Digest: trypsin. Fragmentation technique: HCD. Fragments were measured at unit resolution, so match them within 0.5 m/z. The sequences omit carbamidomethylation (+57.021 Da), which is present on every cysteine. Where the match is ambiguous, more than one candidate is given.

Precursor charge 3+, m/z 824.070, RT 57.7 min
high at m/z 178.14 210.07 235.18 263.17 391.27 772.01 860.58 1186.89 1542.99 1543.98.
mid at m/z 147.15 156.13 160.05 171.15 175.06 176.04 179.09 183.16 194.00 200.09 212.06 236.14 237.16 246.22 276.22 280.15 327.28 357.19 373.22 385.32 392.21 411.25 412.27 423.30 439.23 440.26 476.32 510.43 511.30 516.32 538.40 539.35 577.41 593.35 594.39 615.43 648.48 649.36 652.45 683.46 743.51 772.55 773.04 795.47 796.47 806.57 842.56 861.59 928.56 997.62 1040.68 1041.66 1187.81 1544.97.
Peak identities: {"147.15": "y1+", "235.18": "a2+", "246.22": "y2+", "263.17": "b2+", "327.28": "y3-H2O+", "373.22": "b3-H2O+", "391.27": "b3+", "392.21": "b3+ isotope", "476.32": "y4+", "577.41": "y5+ or b5+", "648.48": "y6+", "772.01": "y15++", "842.56": "y8-H2O+", "860.58": "y8+", "861.59": "y8+ isotope", "928.56": "b8+", "1040.68": "y20++", "1186.89": "y11+", "1187.81": "y11+ isotope", "1542.99": "y15+", "1543.98": "y15+ isotope"}
Call: DFQVSDVHPGSDPTKPDATMVVK, 90%
PTMs: none | Elemental formula: C107H168N28O37S | Calculated mass: 2469.1846 Da | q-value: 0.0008 | Observed mass: 2469.188 Da | Order not shown by the fragments: D1-F2, V4-H8, P9-D12, P13-K15, P16-D17, A18-T19, M20-V21